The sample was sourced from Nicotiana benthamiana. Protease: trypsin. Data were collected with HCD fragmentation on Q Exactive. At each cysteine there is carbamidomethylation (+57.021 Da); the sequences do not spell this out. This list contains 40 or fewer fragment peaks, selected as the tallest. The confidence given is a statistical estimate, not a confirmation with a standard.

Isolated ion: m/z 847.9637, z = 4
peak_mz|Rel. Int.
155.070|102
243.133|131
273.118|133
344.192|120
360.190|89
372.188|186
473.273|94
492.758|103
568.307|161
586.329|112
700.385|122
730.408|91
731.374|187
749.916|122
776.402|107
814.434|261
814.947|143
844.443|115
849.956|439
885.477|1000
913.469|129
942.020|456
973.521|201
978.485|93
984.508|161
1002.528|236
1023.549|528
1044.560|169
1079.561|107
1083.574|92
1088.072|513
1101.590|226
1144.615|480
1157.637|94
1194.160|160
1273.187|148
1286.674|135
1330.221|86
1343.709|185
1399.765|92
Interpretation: VGSGAPVYLSAVLEYLAAEVLELAGNAARDNKK 90%
Modified residues: none
Formula: C151H246N40O48
Precursor mass error: +6.4 ppm
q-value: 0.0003
Observed mass: 3387.826 Da
Order not fixed by the main ion series: V1-A5, P6-V7, S10-A11, G25-K33
Peak assignments: y9 (973.521) | y10 (1044.560) | y11 (1157.637) | y12 (1286.674) | y13 (1399.765) | y13++ (700.385) | y14++ (749.916) | y15++ (814.434) | y16++ (849.956) | y17++ (885.477) | y18++ (942.020) | y19++ (1023.549) | y20++ (1088.072) | y21++ (1144.615) | y22++ (1194.160) | y24++ (1273.187) | b5 (372.188) | b7 (568.307) | b8 (731.374) | b9 (844.443) | b11 (1002.528) | b12 (1101.590) | b14 (1343.709) | y20-NH3++ (1079.561) | b10-H2O (913.469) | b11-H2O (984.508) | b12-H2O (1083.574) | a5 (344.192) | int. LE (243.133) | int. GSGA (273.118) | int. PVY (360.190) | int. PVYL (473.273)